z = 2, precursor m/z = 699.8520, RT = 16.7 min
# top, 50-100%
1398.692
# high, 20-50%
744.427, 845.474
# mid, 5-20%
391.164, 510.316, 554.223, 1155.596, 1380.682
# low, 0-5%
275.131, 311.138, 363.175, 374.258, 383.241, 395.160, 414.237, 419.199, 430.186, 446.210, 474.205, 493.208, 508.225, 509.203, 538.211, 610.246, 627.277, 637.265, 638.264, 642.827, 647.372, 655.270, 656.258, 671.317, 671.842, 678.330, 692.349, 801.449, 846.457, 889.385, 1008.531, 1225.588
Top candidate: GGEFYTPHHVVR
Probability: 99%
Modifications: none
Chemical formula: C64H91N19O17
Calculated mass: 1397.6840 Da
Precursor mass error: +3.9 ppm
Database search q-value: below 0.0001
Protein match: site-specific DNA-methyltransferase (adenine-specific) (hsdM, Q578W4)
Location: 175-186
Species: Brucella abortus
Order not shown by the fragments: H9-R12
Peaks accounted for: int FY = 311.14; b_4 = 391.16; y_7-H2O 2+ = 414.24; y_4 = 510.32; b_5 = 554.22; a_6 = 627.28; b_6-H2O = 637.27; y_10 2+ = 642.83; y_5 = 647.37; b_6 = 655.27; y_6 = 744.43; y_7 = 845.47; b_8 = 889.39; y_8 = 1008.53; y_9 = 1155.60; p = 1398.69

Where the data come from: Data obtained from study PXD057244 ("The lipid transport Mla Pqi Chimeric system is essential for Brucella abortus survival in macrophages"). Sample source (organism): Brucella abortus. Conditions of this sample: material: cell lysate; extract: Strep-tag affinity pull-down of MpcA (MagStrep XT beads). Peptides were generated by digestion with trypsin. Instrument for these spectra: timsTOF Pro.